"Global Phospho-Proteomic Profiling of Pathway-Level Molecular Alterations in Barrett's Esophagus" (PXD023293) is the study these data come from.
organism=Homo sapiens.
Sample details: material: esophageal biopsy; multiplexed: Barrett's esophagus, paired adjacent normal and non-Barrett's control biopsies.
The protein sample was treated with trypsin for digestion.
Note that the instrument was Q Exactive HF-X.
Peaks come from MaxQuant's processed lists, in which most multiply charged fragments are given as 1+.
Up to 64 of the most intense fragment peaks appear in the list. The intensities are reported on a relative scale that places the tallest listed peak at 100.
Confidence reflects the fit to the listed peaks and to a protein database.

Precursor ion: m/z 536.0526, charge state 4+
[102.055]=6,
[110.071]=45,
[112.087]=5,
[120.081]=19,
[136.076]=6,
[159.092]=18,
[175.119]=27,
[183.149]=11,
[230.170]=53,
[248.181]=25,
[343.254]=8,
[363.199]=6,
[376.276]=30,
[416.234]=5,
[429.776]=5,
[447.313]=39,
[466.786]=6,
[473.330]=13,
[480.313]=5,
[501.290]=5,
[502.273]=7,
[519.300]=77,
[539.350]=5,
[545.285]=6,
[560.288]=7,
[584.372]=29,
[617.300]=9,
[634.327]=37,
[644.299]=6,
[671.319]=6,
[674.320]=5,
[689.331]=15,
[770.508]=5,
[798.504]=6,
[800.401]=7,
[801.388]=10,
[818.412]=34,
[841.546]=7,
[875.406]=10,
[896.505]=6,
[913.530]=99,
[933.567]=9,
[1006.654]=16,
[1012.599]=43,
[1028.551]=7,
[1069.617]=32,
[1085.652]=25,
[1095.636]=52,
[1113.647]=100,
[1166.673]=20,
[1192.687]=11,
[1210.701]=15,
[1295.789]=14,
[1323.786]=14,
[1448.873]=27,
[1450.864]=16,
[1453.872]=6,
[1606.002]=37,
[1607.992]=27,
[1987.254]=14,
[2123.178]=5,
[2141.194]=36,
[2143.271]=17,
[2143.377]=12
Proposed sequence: [TMT6plex]-IGRIEDVTPIPSDSTRR
How sure: 99%
Modifications: a TMT 6/10/11-plex tag on the N-terminus
Chemical formula: C88[13C]4H158N27[15N]O30
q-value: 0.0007
Precursor neutral mass: 2140.181 Da
Residues whose order the peaks leave open: G2-E5, P11-S12, S14-R16
Assigned peaks:
mz,ion
102.055,Imm-E
112.087,Imm-R-NH3
175.119,y1
230.170,intact tag
343.254,b1
501.290,y4-H2O
502.273,y4-NH3
519.300,y4
539.350,b3-NH3
617.300,y5-NH3
634.327,y5
644.299,internal PSDSTR
770.508,a5
798.504,b5
800.401,y7-H2O
801.388,y7-NH3
818.412,y7
896.505,b6-NH3
913.530,b6
1012.599,b7
1028.551,y9
1085.652,a8
1095.636,b8-H2O
1113.647,b8
1192.687,b9-H2O
1210.701,b9
1295.789,a10
1323.786,b10
2141.194,prec